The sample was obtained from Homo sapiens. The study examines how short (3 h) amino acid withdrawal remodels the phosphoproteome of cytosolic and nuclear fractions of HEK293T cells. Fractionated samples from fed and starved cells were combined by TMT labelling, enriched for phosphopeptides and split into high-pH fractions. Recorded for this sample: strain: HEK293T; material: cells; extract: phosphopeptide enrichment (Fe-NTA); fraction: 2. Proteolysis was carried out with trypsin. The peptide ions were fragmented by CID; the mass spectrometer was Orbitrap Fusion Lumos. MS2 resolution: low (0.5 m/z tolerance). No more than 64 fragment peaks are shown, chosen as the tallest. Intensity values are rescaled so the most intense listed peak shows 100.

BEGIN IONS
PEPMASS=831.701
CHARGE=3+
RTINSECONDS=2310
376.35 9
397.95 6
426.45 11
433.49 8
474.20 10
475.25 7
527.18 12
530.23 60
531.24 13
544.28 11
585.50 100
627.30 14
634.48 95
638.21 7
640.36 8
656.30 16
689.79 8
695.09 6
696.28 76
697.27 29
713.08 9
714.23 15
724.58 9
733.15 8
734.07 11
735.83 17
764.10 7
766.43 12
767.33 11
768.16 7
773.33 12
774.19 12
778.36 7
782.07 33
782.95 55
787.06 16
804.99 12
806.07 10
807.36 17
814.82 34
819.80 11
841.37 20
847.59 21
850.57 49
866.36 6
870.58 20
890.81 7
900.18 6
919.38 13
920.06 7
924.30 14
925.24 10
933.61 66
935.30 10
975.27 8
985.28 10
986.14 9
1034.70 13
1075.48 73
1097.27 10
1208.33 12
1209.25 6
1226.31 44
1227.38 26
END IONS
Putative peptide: [Acetyl]-MDHTEGSPAEEPPAHAPS[Phospho]PGK[TMT6plex] (99%)
Modifications: acetylation on the N-terminus, phosphorylation on S18 and a TMT 6/10/11-plex tag on K21
Elemental formula: C100[13C]4H159N27[15N]O39PS
Theoretical neutral mass: 2492.0882 Da
Matched intensity: 59%
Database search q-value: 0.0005
Taxon: Homo sapiens
Measured neutral mass: 2492.081 Da
Fragment matches: 376.35 [y1] | 530.23 [y3] | 634.48 [y10^2+] | 847.59 [y14^2+] | 890.81 [y15^2+] | 919.38 [y16^2+] | 1034.70 [y18^2+] | 735.83 [y19^3+] | 527.18 [b4] | 713.08 [b6] | 1097.27 [b10] | 1226.31 [b11] | 814.82 [b15^2+] | 850.57 [b16^2+] | 696.28 [y5-H3PO4] | 585.50 [y10-H3PO4^2+] | 870.58 [y16-H3PO4^2+] | 638.21 [b5-H2O] | 695.09 [b6-H2O] | 1208.33 [b11-H2O] | 841.37 [b16-H2O^2+] | 933.61 [b18-H3PO4^2+] | 656.30 [b5 or y17^3+] | 531.24 [y3 13C] | 1209.25 [b11-H2O 13C] | 1227.38 [b11 13C]